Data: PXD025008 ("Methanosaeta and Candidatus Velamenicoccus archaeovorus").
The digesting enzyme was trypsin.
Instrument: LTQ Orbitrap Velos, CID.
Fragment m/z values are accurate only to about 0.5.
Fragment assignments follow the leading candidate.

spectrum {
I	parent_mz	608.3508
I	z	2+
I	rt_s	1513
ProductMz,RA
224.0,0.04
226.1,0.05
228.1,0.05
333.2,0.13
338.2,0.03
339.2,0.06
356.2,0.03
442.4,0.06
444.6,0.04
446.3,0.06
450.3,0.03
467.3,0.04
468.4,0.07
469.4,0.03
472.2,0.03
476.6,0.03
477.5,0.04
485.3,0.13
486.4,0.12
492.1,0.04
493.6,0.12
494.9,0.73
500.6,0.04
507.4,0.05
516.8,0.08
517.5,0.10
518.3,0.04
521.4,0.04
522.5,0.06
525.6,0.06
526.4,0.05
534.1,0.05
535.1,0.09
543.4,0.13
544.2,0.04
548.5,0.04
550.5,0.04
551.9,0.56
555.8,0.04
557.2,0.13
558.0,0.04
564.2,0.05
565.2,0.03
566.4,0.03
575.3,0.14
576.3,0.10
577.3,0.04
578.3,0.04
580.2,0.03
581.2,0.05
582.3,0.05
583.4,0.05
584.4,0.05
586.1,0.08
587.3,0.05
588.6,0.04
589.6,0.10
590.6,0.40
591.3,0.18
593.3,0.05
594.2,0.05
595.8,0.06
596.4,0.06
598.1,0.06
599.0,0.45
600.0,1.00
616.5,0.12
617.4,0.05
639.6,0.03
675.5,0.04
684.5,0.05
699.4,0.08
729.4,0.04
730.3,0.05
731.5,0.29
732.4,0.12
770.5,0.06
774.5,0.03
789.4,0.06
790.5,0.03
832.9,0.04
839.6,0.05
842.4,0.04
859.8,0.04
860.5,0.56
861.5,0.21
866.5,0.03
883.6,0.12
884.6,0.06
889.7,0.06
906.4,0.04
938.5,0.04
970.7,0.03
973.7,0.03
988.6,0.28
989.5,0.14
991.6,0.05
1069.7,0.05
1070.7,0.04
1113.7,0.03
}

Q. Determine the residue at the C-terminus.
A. Lysine (K).

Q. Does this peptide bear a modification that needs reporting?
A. The answer is no.

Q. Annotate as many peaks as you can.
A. y3 333.2, y4 446.3, y5 517.5, y6 616.5, y7 731.5, y8 860.5, y9 988.6, y9^2 494.9, y10^2 551.9, b2 228.1, b3 356.2, b4 485.3, b6 699.4, b7 770.5, b8 883.6, b10 1069.7, b3-H2O 338.2, b3-NH3 339.2, b4-H2O 467.3, b4-NH3 468.4, b5-H2O 582.3, b8-NH3 866.5, prec-H2O^2 599.0, y5 iso1 518.3, y6 iso1 617.4, y7 iso1 732.4, y8 iso1 861.5, b8 iso1 884.6, y9 iso1 989.5

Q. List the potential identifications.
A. INKEDVAISVK - very high, 99%

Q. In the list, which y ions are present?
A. y3, y4, y5, y6, y7, y8, y9 and y10.

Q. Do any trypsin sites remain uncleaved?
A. n = 1; after K3.

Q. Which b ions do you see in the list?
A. b2, b3, b4, b6, b7, b8 and b10.

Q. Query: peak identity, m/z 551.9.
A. The annotation at m/z 551.9 is y10^2, which stands for the last 10 residues (NKEDVAISVK), charge 2+.